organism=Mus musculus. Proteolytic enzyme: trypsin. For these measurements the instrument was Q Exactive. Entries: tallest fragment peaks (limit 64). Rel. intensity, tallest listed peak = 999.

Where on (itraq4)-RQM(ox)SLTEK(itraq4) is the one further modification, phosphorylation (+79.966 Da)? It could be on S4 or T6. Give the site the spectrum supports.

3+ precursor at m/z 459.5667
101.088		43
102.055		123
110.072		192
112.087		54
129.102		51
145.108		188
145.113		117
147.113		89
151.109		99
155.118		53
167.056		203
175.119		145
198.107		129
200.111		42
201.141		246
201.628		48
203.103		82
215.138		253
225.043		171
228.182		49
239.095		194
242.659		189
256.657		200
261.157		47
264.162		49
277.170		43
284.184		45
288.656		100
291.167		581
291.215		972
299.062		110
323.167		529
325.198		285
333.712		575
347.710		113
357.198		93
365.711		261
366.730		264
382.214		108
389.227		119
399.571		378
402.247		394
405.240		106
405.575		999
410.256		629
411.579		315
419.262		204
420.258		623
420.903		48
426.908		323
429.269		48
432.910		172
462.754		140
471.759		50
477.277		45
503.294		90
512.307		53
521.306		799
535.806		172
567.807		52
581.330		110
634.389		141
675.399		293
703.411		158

S4 fits y3^2+ at 261.157, y3 at 521.306 and y4 at 634.389; the alternative, T6, fails to. The modification resides on S4; written in full, (itraq4)-RQM(ox)S(ph)LTEK(itraq4).

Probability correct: 0.99
Interpreted peaks:
- y1, 291.215
- y2, 420.258
- y3, 521.306
- y3^2+, 261.157
- y4, 634.389
- b1^2+, 151.109
- b2, 429.269
- b2^2+, 215.138
- b3^2+, 288.656
- y2-18, 402.247
- y2-18^2+, 201.628
- y3-18, 503.294
- y5-98, 703.411
- b3-64, 512.307
- b4-98^2+, 323.167
- precursor-98^3+, 426.908
- imm E, 102.055
- imm R-17, 112.087
- tag ion, 145.108